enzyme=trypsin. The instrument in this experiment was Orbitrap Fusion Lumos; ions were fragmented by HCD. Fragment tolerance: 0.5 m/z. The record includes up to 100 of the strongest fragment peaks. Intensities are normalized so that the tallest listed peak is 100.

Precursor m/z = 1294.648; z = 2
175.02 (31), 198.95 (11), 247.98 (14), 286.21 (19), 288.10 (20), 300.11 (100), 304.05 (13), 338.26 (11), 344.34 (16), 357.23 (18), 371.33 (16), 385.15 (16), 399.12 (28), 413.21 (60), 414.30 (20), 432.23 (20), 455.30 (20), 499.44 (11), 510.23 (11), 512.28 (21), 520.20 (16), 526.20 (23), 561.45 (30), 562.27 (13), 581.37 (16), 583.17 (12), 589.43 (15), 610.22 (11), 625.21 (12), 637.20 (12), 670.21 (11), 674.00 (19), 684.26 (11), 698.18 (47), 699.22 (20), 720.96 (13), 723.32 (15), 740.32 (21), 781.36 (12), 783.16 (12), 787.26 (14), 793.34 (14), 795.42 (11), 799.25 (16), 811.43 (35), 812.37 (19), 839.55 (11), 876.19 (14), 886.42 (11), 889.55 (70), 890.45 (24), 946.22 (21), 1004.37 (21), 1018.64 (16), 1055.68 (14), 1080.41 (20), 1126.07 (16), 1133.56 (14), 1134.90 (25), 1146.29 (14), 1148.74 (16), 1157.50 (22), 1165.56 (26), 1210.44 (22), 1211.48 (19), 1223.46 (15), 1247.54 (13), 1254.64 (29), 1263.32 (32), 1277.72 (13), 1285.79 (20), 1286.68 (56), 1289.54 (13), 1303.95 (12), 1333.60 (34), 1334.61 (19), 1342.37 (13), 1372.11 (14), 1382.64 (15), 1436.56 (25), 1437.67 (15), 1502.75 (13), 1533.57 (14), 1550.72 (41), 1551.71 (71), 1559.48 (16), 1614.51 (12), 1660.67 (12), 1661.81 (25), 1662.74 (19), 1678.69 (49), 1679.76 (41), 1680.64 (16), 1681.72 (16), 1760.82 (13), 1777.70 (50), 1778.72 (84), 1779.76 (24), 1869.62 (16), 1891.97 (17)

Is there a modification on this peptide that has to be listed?
No, none.

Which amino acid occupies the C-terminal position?
R = arginine.

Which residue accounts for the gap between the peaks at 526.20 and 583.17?
The two peaks differ by 56.97; this matches glycine (G), residue mass 57.02.

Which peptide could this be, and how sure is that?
{"AVELLGDIVQNCSLEDSQIEKER": "99%"}

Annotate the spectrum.
300.11 is b3; 889.55 is y7 or y15++; 413.21 is b4; 1777.70 is y15; 1678.69 is y14; 698.18 is b7; 1550.72 is y13; 1679.76 is y14 13C; 811.43 is b8; 1333.60 is y11; 175.02 is y1; 561.45 is y4; 1436.56 is y12; 526.20 is b5; 1004.37 is y8; 1285.79 is parent-H2O++; 432.23 is y3; 414.30 is b4 13C; 699.22 is b7 13C; 812.37 is b8 13C; 1334.61 is y11 13C; 385.15 is a4; 793.34 is b8-H2O; 1133.56 is y9; 304.05 is y2; 1760.82 is y15-NH3; 562.27 is y4 13C; 583.17 is b6; 1660.67 is y14-H2O; 670.21 is a7

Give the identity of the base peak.
mz=300.11; ion=b3; description=the first 3 residues (AVE), charge 1+

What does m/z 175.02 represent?
m/z 175.02 is labelled y1, which refers to the last residue (R), charge 1+.

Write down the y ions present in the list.
y1, y2, y3, y4, y8, y9, y11, y12, y13, y14 and y15.

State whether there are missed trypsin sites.
Missed after K21; count 1.